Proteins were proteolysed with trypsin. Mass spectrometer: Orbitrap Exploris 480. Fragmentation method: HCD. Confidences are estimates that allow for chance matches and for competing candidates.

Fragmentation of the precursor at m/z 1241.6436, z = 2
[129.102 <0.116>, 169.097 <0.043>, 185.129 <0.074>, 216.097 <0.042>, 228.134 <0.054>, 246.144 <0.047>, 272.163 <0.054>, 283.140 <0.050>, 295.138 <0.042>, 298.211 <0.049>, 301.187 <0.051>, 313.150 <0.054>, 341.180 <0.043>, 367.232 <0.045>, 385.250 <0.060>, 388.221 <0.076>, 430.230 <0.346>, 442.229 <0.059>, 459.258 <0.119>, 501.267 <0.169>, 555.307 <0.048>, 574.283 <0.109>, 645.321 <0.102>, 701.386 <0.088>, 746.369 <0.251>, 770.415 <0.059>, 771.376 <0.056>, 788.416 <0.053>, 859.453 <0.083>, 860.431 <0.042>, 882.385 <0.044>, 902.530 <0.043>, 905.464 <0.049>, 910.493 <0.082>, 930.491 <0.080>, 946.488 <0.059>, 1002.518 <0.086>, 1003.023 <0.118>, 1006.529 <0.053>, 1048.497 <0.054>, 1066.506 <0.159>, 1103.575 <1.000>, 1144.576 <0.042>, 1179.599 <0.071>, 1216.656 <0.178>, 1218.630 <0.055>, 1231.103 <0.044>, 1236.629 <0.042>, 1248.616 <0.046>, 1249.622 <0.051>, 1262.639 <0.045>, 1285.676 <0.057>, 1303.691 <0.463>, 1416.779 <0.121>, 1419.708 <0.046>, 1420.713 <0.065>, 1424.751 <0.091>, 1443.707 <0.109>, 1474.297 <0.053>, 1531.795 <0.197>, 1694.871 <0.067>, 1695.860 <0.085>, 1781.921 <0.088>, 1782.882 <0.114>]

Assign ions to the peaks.
y3 at 301.187 | y4 at 388.221 | y5 at 459.258 | y6 at 574.283 | y7 at 645.321 | y8 at 746.369 | y9 at 859.453 | y10 at 1006.529 | y11 at 1103.575 | y12 at 1216.656 | y13 at 1303.691 | y14 at 1416.779 | y15 at 1531.795 | y16 at 1694.871 | y17 at 1781.921 | b2 at 185.129 | b3 at 298.211 | b4 at 385.250 | b7 at 701.386 | b8 at 788.416 | b10 at 1066.506 | b11 at 1179.599 | y1-H2O at 129.102 | y5-NH3 at 442.229 | y13-H2O at 1285.676 | y18-H2O++ at 946.488 | b4-H2O at 367.232 | b6-H2O at 555.307 | b8-H2O at 770.415 | b10-H2O at 1048.497 | b12-H2O at 1248.616 | internal QS at 216.097 | internal ALS at 272.163 | internal ASGP at 313.150 | b12-H2O isotope at 1249.622 | y16 isotope at 1695.860

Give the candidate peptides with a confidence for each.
{"IALSSTQSYDISLPFITADASGPK": "99%"}